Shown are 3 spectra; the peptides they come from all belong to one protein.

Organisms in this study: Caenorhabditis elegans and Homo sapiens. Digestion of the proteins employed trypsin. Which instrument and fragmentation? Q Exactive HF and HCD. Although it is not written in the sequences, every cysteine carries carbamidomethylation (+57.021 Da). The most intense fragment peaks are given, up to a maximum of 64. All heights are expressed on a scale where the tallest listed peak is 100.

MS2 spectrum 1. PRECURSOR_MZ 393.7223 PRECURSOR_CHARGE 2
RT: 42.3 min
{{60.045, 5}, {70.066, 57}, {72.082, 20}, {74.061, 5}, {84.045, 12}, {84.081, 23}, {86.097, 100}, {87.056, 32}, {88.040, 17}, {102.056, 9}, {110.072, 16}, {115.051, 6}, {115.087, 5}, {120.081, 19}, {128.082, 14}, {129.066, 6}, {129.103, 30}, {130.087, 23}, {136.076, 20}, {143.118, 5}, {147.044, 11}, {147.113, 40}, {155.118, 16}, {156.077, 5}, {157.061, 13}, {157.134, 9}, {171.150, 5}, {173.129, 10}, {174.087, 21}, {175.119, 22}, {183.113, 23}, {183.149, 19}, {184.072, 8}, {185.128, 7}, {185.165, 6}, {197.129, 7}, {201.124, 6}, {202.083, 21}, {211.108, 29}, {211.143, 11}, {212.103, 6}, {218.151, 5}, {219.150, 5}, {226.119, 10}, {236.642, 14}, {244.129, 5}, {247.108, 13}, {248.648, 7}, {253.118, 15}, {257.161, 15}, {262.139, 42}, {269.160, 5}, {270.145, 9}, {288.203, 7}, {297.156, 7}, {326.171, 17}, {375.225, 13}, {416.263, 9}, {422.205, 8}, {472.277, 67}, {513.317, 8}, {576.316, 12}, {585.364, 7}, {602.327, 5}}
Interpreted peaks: imm. S at 60.045, imm. P at 70.066, imm. K-NH3 at 84.081, imm. L/I at 86.097, a1+ at 87.056, imm. D at 88.040, y1-H2O+ at 129.103, y1-NH3+ at 130.087, y1+ at 147.113, internal SL-CO at 173.129, a2+ at 174.087, internal SL-H2O at 183.113, internal LP-CO at 183.149, b2-H2O+ at 184.072, internal SL at 201.124, b2+ at 202.083, internal LP at 211.143, y4++ at 236.642, y2-H2O+ at 244.129, y2+ at 262.139, b3-H2O+ at 297.156, internal PID at 326.171, y3+ at 375.225, y4+ at 472.277, y5+ at 585.364
Peptide call: NSLPIDK
Reliability: 0.98

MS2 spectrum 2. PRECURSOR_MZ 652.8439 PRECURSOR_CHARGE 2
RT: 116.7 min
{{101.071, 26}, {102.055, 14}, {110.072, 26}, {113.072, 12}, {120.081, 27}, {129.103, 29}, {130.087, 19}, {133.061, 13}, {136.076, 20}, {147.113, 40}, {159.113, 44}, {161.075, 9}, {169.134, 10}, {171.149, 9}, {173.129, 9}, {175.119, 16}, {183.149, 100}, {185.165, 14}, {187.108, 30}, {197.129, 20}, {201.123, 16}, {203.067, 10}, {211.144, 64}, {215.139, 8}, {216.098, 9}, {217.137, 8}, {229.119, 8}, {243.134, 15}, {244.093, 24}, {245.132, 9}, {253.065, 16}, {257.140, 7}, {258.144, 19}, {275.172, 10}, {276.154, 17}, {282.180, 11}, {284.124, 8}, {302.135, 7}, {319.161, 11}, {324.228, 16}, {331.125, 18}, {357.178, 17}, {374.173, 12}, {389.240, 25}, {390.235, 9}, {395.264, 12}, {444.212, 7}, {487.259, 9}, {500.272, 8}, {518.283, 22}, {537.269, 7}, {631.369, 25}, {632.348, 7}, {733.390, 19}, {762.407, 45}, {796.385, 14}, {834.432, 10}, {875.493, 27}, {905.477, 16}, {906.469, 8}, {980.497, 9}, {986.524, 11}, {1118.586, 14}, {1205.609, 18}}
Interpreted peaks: imm. Q at 101.071, imm. E at 102.055, y1-H2O+ at 129.103, y1-NH3+ at 130.087, y1+ at 147.113, a2+ at 159.113, b2+ at 187.108, y2-H2O+ at 258.144, y2+ at 276.154, b3-H2O+ at 284.124, b3+ at 302.135, internal SDQ at 331.125, internal DQL at 357.178, internal MLE at 374.173, y3+ at 389.240, internal SDQL at 444.212, internal LMLE at 487.259, y4-H2O+ at 500.272, y4+ at 518.283, y5+ at 631.369, y6+ at 762.407, y7+ at 875.493, y8-NH3+ at 986.524, y9+ at 1118.586, y10+ at 1205.609
Peptide call: VSDQLMLELEK
Reliability: 0.99

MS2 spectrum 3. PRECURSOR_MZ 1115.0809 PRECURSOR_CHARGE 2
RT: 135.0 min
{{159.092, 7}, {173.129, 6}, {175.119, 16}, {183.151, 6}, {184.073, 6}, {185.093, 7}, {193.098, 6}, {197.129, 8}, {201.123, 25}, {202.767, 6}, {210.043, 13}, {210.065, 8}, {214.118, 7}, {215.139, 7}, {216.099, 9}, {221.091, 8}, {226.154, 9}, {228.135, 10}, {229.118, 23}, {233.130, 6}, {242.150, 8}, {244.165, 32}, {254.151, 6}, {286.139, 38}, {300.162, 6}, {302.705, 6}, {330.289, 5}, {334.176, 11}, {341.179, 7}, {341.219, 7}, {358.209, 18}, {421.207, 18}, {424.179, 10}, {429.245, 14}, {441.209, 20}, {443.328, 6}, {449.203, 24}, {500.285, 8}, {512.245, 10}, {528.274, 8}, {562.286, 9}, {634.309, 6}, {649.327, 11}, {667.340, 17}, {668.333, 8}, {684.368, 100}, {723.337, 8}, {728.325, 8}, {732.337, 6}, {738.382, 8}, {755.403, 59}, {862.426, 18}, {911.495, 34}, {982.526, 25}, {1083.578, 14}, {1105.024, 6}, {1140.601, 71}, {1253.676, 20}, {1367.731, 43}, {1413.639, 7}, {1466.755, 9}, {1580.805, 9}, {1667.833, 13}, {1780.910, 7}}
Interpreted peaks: internal PS at 185.093, internal GY-CO at 193.098, a2+ at 201.123, internal NV at 214.118, internal GY at 221.091, y2-H2O+ at 226.154, internal NL at 228.135, b2+ at 229.118, y2+ at 244.165, b3+ at 286.139, internal IGY at 334.176, y3-NH3+ at 341.179, y3+ at 358.209, a4+ at 421.207, y4+ at 429.245, internal PSAAN at 441.209, b4+ at 449.203, y5+ at 500.285, b5+ at 562.286, y7-NH3+ at 667.340, y7+ at 684.368, y8-NH3+ at 738.382, y8+ at 755.403, b8+ at 862.426, y10+ at 911.495, y11+ at 982.526, y12+ at 1083.578, y13+ at 1140.601, y14+ at 1253.676, y15+ at 1367.731
Peptide call: DIGYLSNVNLGTAGVAPSAANPK
Reliability: 0.99

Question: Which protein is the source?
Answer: Laminin-like protein lam-2 (lam-2, Q18823, Caenorhabditis elegans).